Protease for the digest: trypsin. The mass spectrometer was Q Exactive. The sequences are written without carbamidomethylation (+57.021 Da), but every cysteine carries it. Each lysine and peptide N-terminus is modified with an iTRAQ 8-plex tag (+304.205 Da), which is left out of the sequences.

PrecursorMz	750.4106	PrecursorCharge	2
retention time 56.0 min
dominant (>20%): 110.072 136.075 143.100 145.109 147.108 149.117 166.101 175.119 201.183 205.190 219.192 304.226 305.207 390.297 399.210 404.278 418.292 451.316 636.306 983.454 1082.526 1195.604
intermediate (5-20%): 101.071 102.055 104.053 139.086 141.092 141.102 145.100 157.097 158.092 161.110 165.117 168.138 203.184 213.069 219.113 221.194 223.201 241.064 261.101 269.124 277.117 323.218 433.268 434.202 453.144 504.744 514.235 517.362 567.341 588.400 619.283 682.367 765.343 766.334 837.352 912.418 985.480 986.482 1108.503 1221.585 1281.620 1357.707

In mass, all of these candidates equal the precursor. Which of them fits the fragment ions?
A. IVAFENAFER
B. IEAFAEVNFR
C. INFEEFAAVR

Answer: A
A count of matched b and y ions gives 9 for A, 3 for B and 3 for C.

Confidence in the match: high
Ion assignments:
- E immonium, 102.055
- y1-NH3+, 158.092
- y1+, 175.119
- a1+, 390.297
- b1+, 418.292
- y3-NH3+, 434.202
- b2+, 517.362
- b3+, 588.400
- y5-NH3+, 619.283
- y5+, 636.306
- y6+, 765.343
- y7+, 912.418
- y8+, 983.454
- y9+, 1082.526
Apparently also in the isolation window: VYNDQTVAQINQVLTAVAHDDHSR, 4+, precursor 750.39. Ions: y3+ 399.210, y4+ 514.235, b2+ 567.341, y7+ 837.352, y10+ 1108.503, y11+ 1221.585